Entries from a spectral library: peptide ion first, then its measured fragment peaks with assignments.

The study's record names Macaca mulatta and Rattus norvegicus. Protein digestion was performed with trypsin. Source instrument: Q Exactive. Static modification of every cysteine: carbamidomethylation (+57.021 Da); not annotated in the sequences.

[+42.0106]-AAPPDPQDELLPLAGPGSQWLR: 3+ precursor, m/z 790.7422
(175.117 : 13) [y1]
(183.147 : 41) [LP-28 internal]
(185.090 : 9) [b2]
(195.111 : 7) [PP internal]
(211.142 : 27) [LP internal]
(226.116 : 9) [PQ internal]
(282.146 : 3)
(282.178 : 23) [PLA internal]
(310.136 : 16) [PPD internal]
(339.201 : 9) [PLAG internal]
(341.143 : 8) [DPQ internal]
(422.225 : 21) [y7(2+)]
(450.734 : 5) [y8(2+)]
(470.182 : 9) [PQDE internal]
(474.279 : 3) [y3]
(485.633 : 5)
(503.243 : 5)
(531.323 : 3)
(535.249 : 7) [PPDPQ internal]
(551.759 : 2)
(558.345 : 2)
(583.265 : 14) [PQDEL internal]
(591.317 : 20) [y11(2+)]
(602.336 : 3) [y4]
(604.276 : 6)
(650.270 : 25) [PPDPQD internal]
(689.365 : 6) [y5]
(696.346 : 9) [PQDELL internal]
(746.384 : 13) [y6]
(761.312 : 3)
(765.727 : 4)
(778.481 : 2)
(778.816 : 7)
(779.314 : 38)
(781.983 : 9)
(782.235 : 15)
(782.481 : 10)
(784.490 : 4)
(784.692 : 2)
(784.820 : 11)
(785.725 : 2)
(785.985 : 11)
(786.237 : 7)
(795.339 : 5)
(843.438 : 55) [y7]
(850.351 : 8)
(864.403 : 6)
(874.397 : 3)
(883.434 : 5) [y8-17]
(892.395 : 62)
(900.459 : 100) [y8]
(911.387 : 7)
(963.435 : 10)
(971.496 : 65) [y9]
(977.476 : 12)
(978.497 : 6)
(987.467 : 5)
(1005.478 : 69)
(1012.434 : 11)
(1076.512 : 11)
(1084.576 : 16) [y10]
(1094.052 : 5)
(1181.631 : 95) [y11]
(1294.714 : 3) [y12]
Confidence: firm

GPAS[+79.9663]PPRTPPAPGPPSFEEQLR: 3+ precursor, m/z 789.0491
(167.080 : 11) [PS-18 internal]
(169.096 : 10) [PA internal]
(171.075 : 5)
(171.112 : 9) [TP-28 internal]
(173.127 : 19)
(175.085 : 14)
(175.117 : 15) [y1]
(183.148 : 10)
(185.091 : 10) [PS internal]
(199.070 : 10)
(199.107 : 10) [TP internal]
(201.122 : 17)
(211.143 : 9)
(212.102 : 5)
(213.085 : 5)
(224.101 : 5)
(226.118 : 17) [b3]
(227.100 : 10)
(231.096 : 5)
(240.132 : 10)
(245.075 : 5)
(258.143 : 5)
(266.149 : 5) [PPA internal]
(295.137 : 15) [b4-98]
(422.227 : 5) [b9-98(2+)]
(428.032 : 10)
(503.249 : 13) [y8(2+)]
(506.267 : 10) [b11-98(2+)]
(551.776 : 100) [y9(2+)]
(559.279 : 20)
(628.312 : 9)
(628.812 : 31) [y11(2+)]
(635.639 : 5)
(639.325 : 5)
(674.343 : 5) [y5]
(702.336 : 51)
(717.395 : 15)
(723.333 : 5)
(744.380 : 9)
(746.371 : 9)
(756.035 : 8)
(756.379 : 5) [parent-98(3+)]
(761.378 : 5) [y14(2+)]
(819.369 : 5)
(821.409 : 14) [y6]
(871.485 : 5)
(904.413 : 21)
(908.439 : 19) [y7]
(921.888 : 10)
(926.427 : 9)
(952.951 : 11)
(953.447 : 20)
(983.530 : 12)
(987.008 : 16) [y18(2+)]
(1005.495 : 65) [y8]
(1011.530 : 52) [b11-98]
(1017.487 : 9)
(1057.527 : 5)
(1102.538 : 26) [y9]
(1109.504 : 32) [b11]
(1159.568 : 30) [y10]
(1165.608 : 27) [b13-98]
(1256.618 : 30) [y11]
(1263.586 : 11) [b13]
Confidence: firm